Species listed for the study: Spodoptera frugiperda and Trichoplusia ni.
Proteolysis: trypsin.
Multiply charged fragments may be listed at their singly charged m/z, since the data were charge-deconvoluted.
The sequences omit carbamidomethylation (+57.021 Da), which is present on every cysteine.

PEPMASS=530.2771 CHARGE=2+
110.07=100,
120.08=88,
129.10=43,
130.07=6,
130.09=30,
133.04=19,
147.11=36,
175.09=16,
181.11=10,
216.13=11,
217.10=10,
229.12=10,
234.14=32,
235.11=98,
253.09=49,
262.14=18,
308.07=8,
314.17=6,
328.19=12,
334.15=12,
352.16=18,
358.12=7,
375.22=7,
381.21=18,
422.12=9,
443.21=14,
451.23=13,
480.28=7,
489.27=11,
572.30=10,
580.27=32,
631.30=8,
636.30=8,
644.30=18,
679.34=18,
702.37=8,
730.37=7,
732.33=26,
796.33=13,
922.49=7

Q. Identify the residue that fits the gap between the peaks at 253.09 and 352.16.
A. Observed difference: 99.07. Matching residue: valine (V). Residue mass: 99.07.

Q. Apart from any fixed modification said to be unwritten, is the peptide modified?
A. No reportable modification.

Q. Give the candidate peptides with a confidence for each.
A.
* HDVVEVFSK	near certain, 99%

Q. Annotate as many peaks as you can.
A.
y1 147.11
y2 234.14
y3 381.21
y4 480.28
y8 922.49
b2 253.09
b3 352.16
b4 451.23
b5 580.27
b6 679.34
y1-H2O 129.10
y1-NH3 130.09
y2-H2O 216.13
b3-H2O 334.15
FS-H2O internal 217.10
VE internal 229.12
FS internal 235.11
DVV internal 314.17
VVE internal 328.19
DVVE internal 443.21
imm. H 110.07
imm. F 120.08